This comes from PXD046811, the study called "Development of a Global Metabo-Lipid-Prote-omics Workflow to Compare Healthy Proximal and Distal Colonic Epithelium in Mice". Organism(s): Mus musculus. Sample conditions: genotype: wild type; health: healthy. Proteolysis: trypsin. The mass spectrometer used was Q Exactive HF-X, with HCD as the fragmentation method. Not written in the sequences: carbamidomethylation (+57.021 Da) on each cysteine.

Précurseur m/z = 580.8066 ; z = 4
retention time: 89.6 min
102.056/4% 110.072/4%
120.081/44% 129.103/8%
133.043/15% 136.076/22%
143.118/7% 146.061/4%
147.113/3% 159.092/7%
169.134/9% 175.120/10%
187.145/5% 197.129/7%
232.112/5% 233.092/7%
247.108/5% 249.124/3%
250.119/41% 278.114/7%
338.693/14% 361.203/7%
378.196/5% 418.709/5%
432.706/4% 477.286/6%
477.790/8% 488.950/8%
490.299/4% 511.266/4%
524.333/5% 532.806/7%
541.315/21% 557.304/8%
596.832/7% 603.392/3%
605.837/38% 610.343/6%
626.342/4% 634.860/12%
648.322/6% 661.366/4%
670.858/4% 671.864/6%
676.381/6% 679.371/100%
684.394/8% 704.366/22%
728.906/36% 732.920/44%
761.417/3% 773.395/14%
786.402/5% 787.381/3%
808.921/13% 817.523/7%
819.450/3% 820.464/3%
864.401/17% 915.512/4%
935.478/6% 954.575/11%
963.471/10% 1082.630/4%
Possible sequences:
1. TLRDAFCVFEQNQGLPLRR 90%
Mods: only the fixed ones
Chemical formula: C101H162N32O29S
Calculated monoisotopic mass: 2319.1906 Da
Precursor error: +2.9 ppm
Bonds covered: 8 of 18
Observed mass: 2319.197 Da
Order not fixed by the main ion series: T1-A5, N12-R18
Interpreted peaks:
679.371	y11^2
120.081	imm(F)
605.837	y10^2
728.906	y12^2
704.366	b6
541.315	y9^2
864.401	b7
133.043	imm(C(cam))
808.921	y13^2
963.471	b8
175.120	y1
557.304	b5
197.129	b2-H2O
532.806	y9-NH3^2
596.832	y10-H2O^2
935.478	a8
477.286	y8^2
676.381	a6
524.333	y4-NH3
187.145	a2
432.706	b7^2
102.056	imm(E)
670.858	y11-NH3^2